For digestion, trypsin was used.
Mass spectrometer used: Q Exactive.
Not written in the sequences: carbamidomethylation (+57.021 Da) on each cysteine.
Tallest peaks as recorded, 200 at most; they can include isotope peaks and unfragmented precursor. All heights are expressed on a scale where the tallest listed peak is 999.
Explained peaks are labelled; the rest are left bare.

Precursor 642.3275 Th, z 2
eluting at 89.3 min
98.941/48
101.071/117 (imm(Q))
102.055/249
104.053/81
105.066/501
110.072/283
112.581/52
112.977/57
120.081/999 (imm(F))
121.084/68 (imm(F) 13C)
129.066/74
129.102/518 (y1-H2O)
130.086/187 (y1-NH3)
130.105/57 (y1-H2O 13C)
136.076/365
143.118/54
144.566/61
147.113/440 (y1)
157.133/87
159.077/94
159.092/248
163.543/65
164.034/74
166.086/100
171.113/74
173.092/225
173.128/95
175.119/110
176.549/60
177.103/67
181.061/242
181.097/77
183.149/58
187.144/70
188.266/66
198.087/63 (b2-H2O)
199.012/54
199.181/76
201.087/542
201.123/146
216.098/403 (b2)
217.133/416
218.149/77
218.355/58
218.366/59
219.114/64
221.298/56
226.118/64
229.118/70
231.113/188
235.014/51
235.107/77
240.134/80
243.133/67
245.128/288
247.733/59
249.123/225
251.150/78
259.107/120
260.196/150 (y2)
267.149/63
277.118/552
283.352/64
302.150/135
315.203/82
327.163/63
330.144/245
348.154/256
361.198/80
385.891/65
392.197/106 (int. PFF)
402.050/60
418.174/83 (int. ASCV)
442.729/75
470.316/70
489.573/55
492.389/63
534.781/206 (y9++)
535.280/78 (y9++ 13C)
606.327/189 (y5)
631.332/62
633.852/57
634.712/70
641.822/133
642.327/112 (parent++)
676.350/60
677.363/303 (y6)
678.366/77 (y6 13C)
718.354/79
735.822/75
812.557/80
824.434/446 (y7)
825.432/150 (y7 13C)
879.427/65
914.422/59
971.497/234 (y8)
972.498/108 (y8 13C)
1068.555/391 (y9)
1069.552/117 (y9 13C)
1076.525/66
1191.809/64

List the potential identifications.
* SQPFFASCVLK (near certain, 99%)